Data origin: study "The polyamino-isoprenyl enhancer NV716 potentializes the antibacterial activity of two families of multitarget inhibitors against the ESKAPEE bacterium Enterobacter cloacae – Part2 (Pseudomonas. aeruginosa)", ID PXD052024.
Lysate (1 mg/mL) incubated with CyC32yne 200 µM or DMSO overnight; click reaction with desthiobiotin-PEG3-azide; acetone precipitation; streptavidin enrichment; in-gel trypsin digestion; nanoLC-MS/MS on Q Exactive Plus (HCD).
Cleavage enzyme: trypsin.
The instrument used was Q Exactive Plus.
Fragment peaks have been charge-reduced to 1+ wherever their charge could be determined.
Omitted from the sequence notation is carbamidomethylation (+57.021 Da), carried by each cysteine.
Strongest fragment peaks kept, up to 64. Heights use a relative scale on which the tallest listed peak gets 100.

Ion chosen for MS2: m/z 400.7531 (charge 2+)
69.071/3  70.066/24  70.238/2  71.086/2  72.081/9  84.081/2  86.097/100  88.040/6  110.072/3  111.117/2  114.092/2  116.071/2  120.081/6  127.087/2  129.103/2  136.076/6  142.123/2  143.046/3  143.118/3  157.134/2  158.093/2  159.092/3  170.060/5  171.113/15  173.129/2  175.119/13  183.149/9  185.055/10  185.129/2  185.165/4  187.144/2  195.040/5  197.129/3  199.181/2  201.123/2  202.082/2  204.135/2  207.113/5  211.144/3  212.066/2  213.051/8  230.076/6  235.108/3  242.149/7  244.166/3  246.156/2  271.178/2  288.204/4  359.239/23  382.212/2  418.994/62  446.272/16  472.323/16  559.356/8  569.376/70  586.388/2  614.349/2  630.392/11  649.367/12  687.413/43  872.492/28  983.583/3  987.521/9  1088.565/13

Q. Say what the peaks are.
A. 86.097: imm(L/I); 143.118: a2; 158.093: y1-NH3; 171.113: b2; 175.119: y1; 242.149: b3; 246.156: y2; 271.178: y5-H2O²⁺; 359.239: y3; 446.272: y4; 559.356: y5; 630.392: y6; 687.413: y7

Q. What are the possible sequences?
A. IGALSLAR
Match confidence: 99%
Not ruled out: none found

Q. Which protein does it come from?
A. Dual-specificity RNA pseudouridine synthase RluF (rluF, A0A069Q4Q2), residues 214 to 221 (other genes whose proteins hold it: 4).